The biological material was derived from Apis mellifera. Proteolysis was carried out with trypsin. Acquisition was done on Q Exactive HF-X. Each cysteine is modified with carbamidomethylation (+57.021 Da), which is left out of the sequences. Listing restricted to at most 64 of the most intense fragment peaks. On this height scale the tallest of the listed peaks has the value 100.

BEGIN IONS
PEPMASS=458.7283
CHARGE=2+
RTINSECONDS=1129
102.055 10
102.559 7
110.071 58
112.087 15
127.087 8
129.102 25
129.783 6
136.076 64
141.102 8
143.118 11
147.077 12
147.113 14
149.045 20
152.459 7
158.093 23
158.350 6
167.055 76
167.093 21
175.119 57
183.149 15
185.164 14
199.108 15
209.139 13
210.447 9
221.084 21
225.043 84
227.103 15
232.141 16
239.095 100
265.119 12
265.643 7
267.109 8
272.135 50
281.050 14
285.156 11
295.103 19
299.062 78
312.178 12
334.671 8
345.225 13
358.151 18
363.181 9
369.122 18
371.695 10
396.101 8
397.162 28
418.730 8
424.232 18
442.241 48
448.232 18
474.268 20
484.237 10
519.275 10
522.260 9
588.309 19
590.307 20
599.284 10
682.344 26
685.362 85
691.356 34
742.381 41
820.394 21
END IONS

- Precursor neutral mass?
  915.442 Da. Working: subtract the proton mass 1.00728 from the m/z, then multiply by 2.

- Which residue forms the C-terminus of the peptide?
  Arginine, written R.

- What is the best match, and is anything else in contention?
  SSGPNELGR (prob. 99%)

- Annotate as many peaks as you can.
  102.055 [immonium E], 112.087 [immonium R-NH3], 147.077 [a2], 158.093 [y1-NH3], 175.119 [y1], 232.141 [y2], 334.671 [y6-NH3^2+], 345.225 [y3], 363.181 [y7-NH3^2+], 371.695 [y7^2+], 474.268 [y4], 588.309 [y5], 685.362 [y6], 742.381 [y7]

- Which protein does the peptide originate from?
  Phospholipase A2 (P00630), residues 48 to 56; number of other genes with the same peptide: 1.